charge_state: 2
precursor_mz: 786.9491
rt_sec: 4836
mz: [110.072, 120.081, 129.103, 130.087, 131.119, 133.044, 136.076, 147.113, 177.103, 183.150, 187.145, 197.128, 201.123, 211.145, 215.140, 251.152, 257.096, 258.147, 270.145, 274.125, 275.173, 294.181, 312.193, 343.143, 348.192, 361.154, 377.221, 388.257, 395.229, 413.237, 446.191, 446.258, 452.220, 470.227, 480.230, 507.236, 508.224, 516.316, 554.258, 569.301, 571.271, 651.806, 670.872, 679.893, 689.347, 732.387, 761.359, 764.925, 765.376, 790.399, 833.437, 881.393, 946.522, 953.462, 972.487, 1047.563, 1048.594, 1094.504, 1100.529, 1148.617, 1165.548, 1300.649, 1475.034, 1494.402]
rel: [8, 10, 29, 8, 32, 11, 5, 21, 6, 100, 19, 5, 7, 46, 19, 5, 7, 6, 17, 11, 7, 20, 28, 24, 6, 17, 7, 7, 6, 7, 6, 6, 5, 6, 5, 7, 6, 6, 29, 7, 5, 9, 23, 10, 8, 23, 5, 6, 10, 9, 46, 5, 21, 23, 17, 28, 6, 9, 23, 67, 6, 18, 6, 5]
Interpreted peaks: y1 147.11; y2 275.17; y3 388.26; y4 516.32; y6 732.39; y7 833.44; y8 946.52; y9 1047.56; y10 1148.62; b2 215.14; b3 312.19; y1-H2O 129.10; y1-NH3 130.09; y2-NH3 258.15; y12-H2O 2+ 670.87; b2-H2O 197.13; b3-H2O 294.18; a2 187.15; int. TSEQ 446.19
Leading candidate: LTPITTLTSEQIQK
Posterior probability: 0.99
Calculated mass: 1571.8770 Da
Mass error: +4.2 ppm
Share of listed intensity explained: 40%
Bond coverage: 11 of 13
Protein's organism: Homo sapiens
Neutral mass: 1571.884 Da
Specificity: one end was not made by the enzyme

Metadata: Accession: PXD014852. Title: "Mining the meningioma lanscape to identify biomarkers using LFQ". The sample analysed here came from Homo sapiens. Proteins were cut into peptides with trypsin. Measured on Q Exactive (HCD).